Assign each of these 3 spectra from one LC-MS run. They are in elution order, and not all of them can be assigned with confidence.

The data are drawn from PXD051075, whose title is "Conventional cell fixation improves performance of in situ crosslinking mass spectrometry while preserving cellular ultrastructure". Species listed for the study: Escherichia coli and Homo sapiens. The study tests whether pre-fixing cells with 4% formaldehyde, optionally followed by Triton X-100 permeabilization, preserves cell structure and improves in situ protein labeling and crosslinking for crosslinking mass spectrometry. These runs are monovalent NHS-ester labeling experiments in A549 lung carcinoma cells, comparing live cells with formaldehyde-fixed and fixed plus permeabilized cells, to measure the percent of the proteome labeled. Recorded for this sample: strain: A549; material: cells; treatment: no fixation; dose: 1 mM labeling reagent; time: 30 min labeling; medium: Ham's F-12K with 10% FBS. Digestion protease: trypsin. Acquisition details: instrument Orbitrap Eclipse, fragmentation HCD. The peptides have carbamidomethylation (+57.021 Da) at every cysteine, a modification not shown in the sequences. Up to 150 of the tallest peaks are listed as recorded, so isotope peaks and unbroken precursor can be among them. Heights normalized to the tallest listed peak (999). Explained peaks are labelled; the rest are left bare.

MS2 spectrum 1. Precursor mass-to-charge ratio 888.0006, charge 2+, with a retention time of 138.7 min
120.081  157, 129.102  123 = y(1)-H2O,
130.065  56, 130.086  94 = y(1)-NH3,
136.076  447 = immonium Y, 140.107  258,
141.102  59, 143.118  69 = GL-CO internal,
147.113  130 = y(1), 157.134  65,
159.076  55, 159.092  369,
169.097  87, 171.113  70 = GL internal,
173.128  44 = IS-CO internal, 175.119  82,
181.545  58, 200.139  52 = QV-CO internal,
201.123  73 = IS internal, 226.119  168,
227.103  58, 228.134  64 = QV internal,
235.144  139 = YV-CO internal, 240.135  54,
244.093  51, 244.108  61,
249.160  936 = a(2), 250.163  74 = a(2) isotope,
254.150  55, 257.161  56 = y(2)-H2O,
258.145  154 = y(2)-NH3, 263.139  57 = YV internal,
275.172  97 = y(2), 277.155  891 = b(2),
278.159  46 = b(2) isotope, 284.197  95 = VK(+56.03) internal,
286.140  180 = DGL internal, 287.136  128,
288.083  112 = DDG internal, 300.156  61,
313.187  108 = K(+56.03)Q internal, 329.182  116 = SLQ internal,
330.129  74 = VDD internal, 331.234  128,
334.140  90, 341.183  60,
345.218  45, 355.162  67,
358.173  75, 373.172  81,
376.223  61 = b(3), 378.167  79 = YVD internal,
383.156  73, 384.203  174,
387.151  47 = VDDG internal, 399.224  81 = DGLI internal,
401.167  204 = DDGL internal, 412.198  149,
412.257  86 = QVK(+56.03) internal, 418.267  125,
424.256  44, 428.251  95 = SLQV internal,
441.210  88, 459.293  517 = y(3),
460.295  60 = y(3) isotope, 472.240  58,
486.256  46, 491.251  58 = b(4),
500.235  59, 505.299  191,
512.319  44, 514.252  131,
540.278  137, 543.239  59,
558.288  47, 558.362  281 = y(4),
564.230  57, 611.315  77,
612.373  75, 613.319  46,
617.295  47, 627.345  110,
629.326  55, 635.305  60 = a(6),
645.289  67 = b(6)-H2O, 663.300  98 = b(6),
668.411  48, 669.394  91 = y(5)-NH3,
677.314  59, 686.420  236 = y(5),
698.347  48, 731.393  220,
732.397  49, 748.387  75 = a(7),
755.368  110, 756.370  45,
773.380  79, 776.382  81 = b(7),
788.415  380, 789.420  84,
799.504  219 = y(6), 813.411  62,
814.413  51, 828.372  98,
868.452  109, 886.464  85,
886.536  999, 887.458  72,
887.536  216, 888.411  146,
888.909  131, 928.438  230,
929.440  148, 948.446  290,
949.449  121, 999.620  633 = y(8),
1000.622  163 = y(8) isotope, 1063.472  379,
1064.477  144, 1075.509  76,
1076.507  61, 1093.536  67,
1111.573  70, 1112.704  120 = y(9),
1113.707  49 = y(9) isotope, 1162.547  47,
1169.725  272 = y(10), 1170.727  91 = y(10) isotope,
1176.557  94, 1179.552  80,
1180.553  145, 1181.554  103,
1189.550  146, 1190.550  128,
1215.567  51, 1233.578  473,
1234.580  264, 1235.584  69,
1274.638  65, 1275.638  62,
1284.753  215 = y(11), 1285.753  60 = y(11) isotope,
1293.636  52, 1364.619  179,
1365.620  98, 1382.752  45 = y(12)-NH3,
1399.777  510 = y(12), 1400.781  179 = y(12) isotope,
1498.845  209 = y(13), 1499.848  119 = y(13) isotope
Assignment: IYVDDGLISLQVK(+56.03)QK
How sure: 90%
Other contenders: none found

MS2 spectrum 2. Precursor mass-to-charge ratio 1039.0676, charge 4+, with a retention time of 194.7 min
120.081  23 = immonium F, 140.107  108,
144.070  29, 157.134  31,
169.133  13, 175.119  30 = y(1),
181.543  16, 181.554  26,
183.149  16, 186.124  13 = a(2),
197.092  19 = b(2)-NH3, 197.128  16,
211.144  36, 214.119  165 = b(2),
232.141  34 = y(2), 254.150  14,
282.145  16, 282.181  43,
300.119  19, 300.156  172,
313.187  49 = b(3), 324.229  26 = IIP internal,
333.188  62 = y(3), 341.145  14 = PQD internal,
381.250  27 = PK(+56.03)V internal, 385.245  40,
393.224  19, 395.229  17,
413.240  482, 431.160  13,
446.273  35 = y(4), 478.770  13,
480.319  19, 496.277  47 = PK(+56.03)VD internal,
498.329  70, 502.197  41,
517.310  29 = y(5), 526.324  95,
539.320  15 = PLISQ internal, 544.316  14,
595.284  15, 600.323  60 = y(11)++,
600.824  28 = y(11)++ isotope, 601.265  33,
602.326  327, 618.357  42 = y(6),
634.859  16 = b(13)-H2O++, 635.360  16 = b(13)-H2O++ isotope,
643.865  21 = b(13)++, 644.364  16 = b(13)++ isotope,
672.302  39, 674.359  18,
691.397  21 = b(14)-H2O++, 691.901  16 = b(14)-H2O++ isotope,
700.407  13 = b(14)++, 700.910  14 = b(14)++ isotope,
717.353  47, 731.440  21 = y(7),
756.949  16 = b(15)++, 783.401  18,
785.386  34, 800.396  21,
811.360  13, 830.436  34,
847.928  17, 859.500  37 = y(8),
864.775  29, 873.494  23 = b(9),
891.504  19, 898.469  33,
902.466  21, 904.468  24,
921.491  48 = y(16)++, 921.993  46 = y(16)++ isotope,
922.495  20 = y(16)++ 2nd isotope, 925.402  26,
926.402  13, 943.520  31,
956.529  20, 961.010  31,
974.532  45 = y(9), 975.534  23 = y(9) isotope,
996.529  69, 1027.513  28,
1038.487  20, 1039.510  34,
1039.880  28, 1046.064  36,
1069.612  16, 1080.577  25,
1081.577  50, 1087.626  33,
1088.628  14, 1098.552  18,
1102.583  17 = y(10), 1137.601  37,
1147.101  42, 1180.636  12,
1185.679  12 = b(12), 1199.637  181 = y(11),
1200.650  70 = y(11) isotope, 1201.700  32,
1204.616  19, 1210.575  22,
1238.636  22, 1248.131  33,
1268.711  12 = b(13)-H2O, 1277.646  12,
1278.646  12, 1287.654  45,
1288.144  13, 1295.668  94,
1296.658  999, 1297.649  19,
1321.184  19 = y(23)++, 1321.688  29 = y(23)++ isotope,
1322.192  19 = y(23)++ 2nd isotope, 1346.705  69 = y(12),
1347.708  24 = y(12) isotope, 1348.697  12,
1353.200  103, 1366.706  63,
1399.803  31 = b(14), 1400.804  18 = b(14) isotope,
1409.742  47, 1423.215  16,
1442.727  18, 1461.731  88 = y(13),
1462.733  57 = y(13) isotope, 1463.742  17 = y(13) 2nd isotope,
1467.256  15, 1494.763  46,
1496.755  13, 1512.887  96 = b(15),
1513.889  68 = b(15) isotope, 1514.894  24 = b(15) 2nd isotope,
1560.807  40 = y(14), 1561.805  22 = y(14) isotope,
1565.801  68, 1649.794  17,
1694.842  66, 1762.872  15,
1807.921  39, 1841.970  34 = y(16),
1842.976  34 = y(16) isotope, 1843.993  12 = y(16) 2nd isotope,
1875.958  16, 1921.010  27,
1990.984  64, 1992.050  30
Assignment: VNVPVIGGHAGK(+56.03)TIIPLISQCTPK(+56.03)VDFPQDQLTALTGR
How sure: 85%
Other contenders: none found

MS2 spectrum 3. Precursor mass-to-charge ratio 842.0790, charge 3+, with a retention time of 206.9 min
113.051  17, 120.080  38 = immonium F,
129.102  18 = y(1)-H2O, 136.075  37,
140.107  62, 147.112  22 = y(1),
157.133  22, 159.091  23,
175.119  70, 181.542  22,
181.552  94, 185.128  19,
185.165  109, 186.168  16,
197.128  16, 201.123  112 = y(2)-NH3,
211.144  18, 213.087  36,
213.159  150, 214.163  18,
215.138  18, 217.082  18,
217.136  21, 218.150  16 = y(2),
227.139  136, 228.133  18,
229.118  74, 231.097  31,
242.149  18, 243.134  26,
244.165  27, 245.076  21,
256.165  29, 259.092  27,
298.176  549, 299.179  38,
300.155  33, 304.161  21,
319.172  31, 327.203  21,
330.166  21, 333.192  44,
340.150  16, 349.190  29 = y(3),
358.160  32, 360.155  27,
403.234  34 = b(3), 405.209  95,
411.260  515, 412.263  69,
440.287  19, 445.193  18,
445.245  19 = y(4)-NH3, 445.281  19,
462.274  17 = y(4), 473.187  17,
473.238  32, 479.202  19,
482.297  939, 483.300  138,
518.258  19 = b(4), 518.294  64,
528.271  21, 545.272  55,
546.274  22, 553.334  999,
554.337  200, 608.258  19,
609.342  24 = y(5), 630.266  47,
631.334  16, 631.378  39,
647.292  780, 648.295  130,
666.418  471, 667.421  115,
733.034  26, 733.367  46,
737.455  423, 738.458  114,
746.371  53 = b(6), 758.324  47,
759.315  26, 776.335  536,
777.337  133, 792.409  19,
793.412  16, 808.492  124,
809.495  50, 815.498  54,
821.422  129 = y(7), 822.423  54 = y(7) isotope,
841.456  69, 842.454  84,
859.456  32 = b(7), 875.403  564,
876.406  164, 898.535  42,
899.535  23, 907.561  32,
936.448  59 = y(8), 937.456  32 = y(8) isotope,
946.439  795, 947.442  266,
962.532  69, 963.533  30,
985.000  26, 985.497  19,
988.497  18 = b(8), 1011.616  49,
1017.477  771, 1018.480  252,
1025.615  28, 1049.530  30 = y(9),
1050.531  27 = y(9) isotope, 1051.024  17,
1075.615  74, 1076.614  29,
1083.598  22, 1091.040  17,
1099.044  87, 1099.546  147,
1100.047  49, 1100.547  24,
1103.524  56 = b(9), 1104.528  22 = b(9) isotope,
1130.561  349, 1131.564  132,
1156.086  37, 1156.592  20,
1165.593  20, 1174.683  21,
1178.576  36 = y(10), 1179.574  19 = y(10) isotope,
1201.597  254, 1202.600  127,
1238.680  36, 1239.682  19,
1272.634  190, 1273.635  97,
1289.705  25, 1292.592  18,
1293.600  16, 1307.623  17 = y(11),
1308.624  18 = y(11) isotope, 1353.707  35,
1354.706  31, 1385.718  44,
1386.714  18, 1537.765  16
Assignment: AFK(+56.03)DIDIEDLEELDPDFIMAK with an M+1 precursor
How sure: 40%
Other contenders: none found